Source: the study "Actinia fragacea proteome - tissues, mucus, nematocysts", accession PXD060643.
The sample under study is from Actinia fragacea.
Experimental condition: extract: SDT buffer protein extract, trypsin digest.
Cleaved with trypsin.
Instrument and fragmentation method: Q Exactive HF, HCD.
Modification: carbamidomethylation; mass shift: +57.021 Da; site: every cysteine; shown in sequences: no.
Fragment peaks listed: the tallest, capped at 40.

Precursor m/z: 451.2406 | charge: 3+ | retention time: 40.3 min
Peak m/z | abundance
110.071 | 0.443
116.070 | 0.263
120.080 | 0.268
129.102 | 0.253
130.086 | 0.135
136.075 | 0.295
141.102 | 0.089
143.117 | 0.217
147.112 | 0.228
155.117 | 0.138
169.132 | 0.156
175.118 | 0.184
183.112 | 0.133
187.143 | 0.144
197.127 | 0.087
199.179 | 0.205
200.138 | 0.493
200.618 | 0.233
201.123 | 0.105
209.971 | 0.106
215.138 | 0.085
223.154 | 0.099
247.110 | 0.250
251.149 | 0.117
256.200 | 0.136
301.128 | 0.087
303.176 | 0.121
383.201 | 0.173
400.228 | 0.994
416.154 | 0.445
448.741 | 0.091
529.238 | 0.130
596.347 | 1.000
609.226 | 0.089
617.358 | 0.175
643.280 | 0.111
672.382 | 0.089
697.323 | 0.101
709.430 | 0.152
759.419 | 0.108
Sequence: NIDYHIPVPGAR
Probability correct: 90%
Other possibilities: none in contention
PTMs: none | Chemical formula: C61H94N18O17 | Calculated mass: 1350.7044 Da | Share of listed intensity explained: 61% | Source protein: beta-N-acetylhexosaminidase (LOC116300351, A0A6P8IF06) | Residues: 792-803 | Observed mass: 1350.700 Da | Termini: one end was not made by the enzyme
Peak identities:
596.347: y6
400.228: y4
200.138: a2
416.154: int. DYH
110.071: imm(H)
136.075: imm(Y)
200.618: y4++
175.118: y1
383.201: y4-NH3
169.132: int. PV-CO
709.430: y7
529.238: int. IDYH
303.176: y3
251.149: int. HI
643.280: b5
223.154: int. HI-CO
301.128: int. YH
197.127: int. PV